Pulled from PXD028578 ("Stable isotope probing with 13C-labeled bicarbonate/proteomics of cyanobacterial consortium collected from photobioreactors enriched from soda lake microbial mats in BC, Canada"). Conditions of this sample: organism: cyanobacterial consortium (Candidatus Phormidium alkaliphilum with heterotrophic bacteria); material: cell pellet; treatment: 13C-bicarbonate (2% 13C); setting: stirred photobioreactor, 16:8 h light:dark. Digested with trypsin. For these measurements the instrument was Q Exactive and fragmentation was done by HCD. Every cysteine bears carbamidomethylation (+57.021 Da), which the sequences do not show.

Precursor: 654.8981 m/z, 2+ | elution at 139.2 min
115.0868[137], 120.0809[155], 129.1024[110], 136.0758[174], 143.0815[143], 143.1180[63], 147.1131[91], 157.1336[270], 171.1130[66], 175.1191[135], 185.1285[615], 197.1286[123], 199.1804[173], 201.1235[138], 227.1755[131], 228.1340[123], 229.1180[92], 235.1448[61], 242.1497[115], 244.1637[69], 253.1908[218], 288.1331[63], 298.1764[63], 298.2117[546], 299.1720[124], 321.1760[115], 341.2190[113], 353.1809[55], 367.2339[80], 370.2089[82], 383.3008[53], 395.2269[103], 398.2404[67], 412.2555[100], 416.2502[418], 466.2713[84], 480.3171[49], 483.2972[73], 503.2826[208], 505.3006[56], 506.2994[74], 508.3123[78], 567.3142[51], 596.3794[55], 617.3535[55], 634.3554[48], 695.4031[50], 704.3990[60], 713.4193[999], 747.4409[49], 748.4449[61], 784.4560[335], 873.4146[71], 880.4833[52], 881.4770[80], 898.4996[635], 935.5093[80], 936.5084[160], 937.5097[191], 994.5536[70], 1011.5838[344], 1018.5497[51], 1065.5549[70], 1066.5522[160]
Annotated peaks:
y1-H2O: 129.1024
y1: 147.1131
a2: 157.1336
b2: 185.1285
internal IL-CO: 199.1804
y2-NH3: 201.1235
internal IL: 227.1755
internal LN: 228.1340
internal PLS: 298.1764
b3: 298.2117
internal LNA: 299.1720
internal ILN: 341.2190
internal PLSP: 395.2269
y4-H2O: 398.2404
internal AILN: 412.2555
y4: 416.2502
y5: 503.2826
y10 2+: 506.2994
b5-NH3: 508.3123
internal PLSPTA: 567.3142
b6: 596.3794
y7-H2O: 695.4031
y7: 713.4193
y8: 784.4560
y9-H2O: 880.4833
y9-NH3: 881.4770
y9: 898.4996
y10-NH3: 994.5536
y10: 1011.5838
Rank 1: LAILNAPLSPTAK (prob. 0.99)
Mods: none
Theoretical neutral mass: 1307.7813 Da
Precursor error: +0.3 ppm
Intensity explained: 65%
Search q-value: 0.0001
Residues the ladder does not order: L1-A2, P7-L8, P10-A12